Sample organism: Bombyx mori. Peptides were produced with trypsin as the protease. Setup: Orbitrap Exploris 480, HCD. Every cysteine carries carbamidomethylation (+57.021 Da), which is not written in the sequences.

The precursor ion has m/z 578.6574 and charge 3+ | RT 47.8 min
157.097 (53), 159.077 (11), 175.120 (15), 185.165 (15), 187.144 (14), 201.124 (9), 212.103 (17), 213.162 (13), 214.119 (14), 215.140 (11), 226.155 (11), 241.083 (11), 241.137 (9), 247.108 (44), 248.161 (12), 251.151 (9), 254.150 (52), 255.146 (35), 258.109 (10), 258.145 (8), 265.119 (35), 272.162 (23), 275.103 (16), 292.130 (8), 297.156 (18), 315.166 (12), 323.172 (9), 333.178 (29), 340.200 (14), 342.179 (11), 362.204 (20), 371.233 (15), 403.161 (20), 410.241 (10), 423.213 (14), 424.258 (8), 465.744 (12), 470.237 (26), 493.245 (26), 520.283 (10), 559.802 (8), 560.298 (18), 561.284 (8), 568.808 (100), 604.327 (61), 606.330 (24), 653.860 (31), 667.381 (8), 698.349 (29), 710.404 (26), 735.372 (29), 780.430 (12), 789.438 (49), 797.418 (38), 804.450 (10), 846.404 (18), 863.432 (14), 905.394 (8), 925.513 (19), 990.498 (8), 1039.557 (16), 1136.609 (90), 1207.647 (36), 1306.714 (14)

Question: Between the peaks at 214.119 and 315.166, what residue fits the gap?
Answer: The separation is 101.047, consistent with threonine (T) at residue mass 101.048.

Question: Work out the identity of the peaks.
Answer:
b2: 157.097
int GT: 159.077
int IV-CO: 185.165
int TI-CO: 187.144
int PN: 212.103
int IV: 213.162
b3: 214.119
int TI: 215.140
int GTI-H2O: 254.150
y2-H2O: 258.145
int GTI: 272.162
b4-H2O: 297.156
b4: 315.166
y3: 333.178
int PNK: 340.200
b5-H2O: 410.241
y4: 470.237
y9++: 520.283
y10-H2O++: 559.802
y10-NH3++: 560.298
y10++: 568.808
y11++: 604.327
y12++: 653.860
int PNKVEV: 667.381
y6: 698.349
y13++: 710.404
y15-H2O++: 780.430
y15++: 789.438
y7: 797.418
y8: 925.513
y9: 1039.557
y10: 1136.609
y11: 1207.647
y12: 1306.714

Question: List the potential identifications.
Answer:
1. GVGTIVAPNKVEVHGEK | high, 99%
Probable second peptide in the scan: EYQELMNTK (2+), giving y2 248.161, y3 362.204, y4 493.245, y5 606.330, y6 735.372, y7 863.432